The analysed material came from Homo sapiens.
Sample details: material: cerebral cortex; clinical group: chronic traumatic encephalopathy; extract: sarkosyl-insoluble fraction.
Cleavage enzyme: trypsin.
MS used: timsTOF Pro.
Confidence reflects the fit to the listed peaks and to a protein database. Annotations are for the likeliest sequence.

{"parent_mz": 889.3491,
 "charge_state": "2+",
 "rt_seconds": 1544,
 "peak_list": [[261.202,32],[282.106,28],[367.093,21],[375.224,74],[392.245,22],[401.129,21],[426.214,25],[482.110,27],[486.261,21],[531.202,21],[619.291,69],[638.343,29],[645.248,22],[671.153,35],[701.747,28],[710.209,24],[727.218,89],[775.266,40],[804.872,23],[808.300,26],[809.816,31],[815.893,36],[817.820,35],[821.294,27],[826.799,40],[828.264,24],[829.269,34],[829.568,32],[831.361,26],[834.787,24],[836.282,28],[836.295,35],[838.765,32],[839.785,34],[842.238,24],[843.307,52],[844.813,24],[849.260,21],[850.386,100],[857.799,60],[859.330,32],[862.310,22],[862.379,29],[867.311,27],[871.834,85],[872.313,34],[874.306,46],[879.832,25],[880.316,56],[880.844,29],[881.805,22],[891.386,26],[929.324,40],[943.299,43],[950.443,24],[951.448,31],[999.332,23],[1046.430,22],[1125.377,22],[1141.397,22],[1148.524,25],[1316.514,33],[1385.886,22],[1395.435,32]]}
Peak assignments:
- y3, 375.224
- y5, 619.291
- y8, 950.443
- y11, 1316.514
- b7, 727.218
- b8, 828.264
- b9, 929.324
- y4-H2O, 486.261
- y7-H2O, 831.361
- b11-H2O, 1141.397
- p-NH3^2, 880.844
- int C(triox)NT, 367.093
Candidate: GSTESC(triox)NTTTEDEDLK
Confidence: 0.40
Measured neutral mass: 1776.684 Da